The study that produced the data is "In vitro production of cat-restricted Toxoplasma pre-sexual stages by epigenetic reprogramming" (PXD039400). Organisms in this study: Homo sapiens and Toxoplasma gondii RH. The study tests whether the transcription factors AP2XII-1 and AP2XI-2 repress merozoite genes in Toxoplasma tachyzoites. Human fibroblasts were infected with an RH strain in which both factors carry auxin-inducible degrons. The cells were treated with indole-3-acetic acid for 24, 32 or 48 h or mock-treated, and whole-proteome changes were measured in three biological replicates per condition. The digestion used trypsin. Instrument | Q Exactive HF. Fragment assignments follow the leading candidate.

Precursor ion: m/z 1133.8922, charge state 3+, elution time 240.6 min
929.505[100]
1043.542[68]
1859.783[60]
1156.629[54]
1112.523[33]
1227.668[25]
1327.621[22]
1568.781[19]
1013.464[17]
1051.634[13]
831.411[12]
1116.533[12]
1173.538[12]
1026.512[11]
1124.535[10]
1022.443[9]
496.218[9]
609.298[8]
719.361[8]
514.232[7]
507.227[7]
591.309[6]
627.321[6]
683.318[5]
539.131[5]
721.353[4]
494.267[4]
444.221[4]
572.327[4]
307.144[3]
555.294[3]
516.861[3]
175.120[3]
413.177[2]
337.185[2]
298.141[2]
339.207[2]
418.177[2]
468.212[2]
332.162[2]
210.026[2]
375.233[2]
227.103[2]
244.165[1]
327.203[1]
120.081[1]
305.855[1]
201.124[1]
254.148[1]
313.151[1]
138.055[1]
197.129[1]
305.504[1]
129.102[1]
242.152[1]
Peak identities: 929.505 is y8+; 1043.542 is y9+; 1156.629 is y10+; 1112.523 is b11+; 1227.668 is y11+; 1327.621 is b13+; 1568.781 is b15+; 1013.464 is b10+; 1026.512 is y9-NH3+; 719.361 is y6+; 591.309 is y5+; 175.120 is y1+; 375.233 is y3+; 120.081 is imm(F); 201.124 is int(SL); 313.151 is b4-H2O+
Candidate: GTTAVSPDHFVSQLQAM[Oxidation]EEQALNPIQSESLR
Posterior probability: 90%
Mods: oxidation on M17
Elemental formula: C144H231N41O52S
Calculated monoisotopic mass: 3398.6412 Da
Precursor error: +4.0 ppm
Explained intensity: 62%
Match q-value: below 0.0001
From protein: Putative transmembrane protein (BN1205_025230, V4Z655)
Neutral mass: 3398.655 Da
Residues whose order the peaks leave open: G1-F10, S12-Q13, L14-Q15, A16-Q20, P24-I25, S27-E28, S29-L30